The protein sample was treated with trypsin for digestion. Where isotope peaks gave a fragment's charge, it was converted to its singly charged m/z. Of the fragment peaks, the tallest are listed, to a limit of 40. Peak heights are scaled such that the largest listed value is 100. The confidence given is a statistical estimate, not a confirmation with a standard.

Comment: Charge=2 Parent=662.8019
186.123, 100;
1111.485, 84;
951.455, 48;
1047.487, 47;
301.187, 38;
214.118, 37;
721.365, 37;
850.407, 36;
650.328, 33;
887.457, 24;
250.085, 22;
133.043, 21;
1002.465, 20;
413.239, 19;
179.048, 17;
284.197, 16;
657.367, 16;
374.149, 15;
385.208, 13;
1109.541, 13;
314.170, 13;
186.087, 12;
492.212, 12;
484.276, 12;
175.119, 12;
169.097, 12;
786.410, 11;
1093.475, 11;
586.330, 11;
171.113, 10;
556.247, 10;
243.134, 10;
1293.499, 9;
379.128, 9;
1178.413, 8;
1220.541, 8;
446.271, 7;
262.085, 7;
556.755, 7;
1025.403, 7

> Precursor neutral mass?
The m/z less the proton mass (1.00728), all multiplied by 2, is 1323.589 Da.

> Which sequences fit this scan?
NVC(cam)TEAGM(ox)SAIR - 99%

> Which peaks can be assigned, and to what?
* 186.123 = a2
* 1111.485 = y10
* 951.455 = y9
* 1047.487 = y10-CH4SO
* 214.118 = b2
* 721.365 = y7
* 850.407 = y8
* 650.328 = y6
* 887.457 = y9-CH4SO
* 133.043 = immonium C(cam)
* 657.367 = y7-CH4SO
* 374.149 = b3
* 175.119 = y1
* 786.410 = y8-CH4SO
* 1093.475 = y10-H2O
* 586.330 = y6-CH4SO
* 556.247 = y10++
* 446.271 = y4
* 262.085 = internal C(cam)T

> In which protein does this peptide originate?
26S protease regulatory subunit 10B homolog A-like isoform X1 (LOC104219170, A0A1U7VJ51, Nicotiana sylvestris), residues 406 to 417; number of other genes with the same peptide: 4.

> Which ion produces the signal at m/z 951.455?
For m/z 951.455, the assignment is y9: the last 9 residues (TEAGMSAIR), charge 1+.

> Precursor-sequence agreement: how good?
By calculation the m/z is 662.8028, which means an error of -1.4 ppm.